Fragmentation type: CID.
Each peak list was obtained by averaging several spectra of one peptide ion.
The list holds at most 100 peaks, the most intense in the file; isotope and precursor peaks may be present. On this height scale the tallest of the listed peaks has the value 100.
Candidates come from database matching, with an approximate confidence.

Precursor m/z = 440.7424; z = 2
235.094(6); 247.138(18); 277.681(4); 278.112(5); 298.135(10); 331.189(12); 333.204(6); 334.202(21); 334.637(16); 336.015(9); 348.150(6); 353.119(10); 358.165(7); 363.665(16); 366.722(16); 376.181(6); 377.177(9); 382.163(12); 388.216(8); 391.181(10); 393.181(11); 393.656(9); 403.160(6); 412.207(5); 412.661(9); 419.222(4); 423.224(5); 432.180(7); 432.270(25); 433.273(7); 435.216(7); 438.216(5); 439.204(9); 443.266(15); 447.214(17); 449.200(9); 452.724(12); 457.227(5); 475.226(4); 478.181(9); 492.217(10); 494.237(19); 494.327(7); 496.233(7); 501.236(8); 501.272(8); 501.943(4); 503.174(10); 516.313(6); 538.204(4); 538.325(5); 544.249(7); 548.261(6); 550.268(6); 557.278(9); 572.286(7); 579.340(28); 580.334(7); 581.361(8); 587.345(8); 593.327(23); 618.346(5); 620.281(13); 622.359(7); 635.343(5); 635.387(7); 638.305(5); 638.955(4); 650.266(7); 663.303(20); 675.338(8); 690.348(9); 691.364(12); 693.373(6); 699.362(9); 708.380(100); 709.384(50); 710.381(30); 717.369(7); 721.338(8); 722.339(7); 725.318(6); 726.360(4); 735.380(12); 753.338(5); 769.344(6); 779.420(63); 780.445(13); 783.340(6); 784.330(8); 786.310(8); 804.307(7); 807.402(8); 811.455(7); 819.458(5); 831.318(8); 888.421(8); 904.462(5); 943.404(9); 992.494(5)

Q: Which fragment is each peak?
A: [(333.204, "y3"), (432.270, "y4"), (579.340, "y5"), (708.380, "y6"), (779.420, "y7"), (449.200, "b4"), (548.261, "b5"), (690.348, "y6-H2O"), (691.364, "y6-NH3"), (348.150, "internal AEF"), (358.165, "internal EFV-H2O"), (376.181, "internal EFV"), (447.214, "internal AEFV"), (433.273, "y4 iso1"), (580.334, "y5 iso1"), (709.384, "y6 iso1"), (710.381, "y6 iso2")]

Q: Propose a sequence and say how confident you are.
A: TAEFVVSK - secure

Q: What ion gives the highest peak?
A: For m/z 708.380, the assignment is y6: the last 6 residues (EFVVSK), charge 1+.